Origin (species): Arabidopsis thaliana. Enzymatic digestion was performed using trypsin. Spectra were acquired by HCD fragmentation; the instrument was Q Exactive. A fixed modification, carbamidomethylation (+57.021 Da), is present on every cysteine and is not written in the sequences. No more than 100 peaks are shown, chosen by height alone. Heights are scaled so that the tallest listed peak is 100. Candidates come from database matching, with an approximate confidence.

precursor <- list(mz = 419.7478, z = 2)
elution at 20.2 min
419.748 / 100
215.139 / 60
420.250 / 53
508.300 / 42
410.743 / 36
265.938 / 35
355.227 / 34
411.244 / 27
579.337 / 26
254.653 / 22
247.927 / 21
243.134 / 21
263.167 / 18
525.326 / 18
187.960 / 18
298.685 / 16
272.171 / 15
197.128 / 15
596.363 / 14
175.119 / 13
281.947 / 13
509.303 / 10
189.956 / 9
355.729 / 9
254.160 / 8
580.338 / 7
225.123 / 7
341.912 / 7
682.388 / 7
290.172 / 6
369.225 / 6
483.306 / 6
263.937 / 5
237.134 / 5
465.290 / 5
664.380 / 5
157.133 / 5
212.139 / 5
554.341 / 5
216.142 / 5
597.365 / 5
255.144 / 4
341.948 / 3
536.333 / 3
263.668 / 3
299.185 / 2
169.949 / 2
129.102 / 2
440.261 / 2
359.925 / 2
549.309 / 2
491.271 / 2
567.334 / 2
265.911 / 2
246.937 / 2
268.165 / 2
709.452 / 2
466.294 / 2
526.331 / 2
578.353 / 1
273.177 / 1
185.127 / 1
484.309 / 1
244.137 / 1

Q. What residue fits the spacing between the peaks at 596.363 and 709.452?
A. For a gap of 113.089, the match is leucine or isoleucine (L/I), with residue mass 113.084.

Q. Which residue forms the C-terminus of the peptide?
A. Residue: arginine (R).

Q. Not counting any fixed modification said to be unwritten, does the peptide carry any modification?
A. The answer is no.

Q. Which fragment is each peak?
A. 175.12 = y1; 272.17 = y2; 525.33 = y4; 263.17 = y4++; 596.36 = y5; 298.69 = y5++; 709.45 = y6; 355.23 = y6++; 243.13 = b2; 664.38 = b6; 254.16 = y2-H2O; 255.14 = y2-NH3; 508.30 = y4-NH3; 254.65 = y4-NH3++; 579.34 = y5-NH3; 290.17 = y5-NH3++; 225.12 = b2-H2O; 549.31 = b5-H2O; 215.14 = a2; 410.74 = precursor-H2O++; 419.75 = precursor++; 157.13 = int. LA-CO; 185.13 = int. LA; 216.14 = a2 isotope; 244.14 = b2 isotope; 263.67 = y4++ isotope; 273.18 = y2 isotope; 299.19 = y5++ isotope; 355.73 = y6++ isotope; 411.24 = precursor-H2O++ isotope; 420.25 = precursor++ isotope; 509.30 = y4-NH3 isotope; 526.33 = y4 isotope; 580.34 = y5-NH3 isotope; 597.37 = y5 isotope

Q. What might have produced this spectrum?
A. ELAPRPR
Match confidence: very high, 98%

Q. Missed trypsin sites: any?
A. No missed cleavages.

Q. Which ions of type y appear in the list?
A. y1, y2, y4, y5 and y6.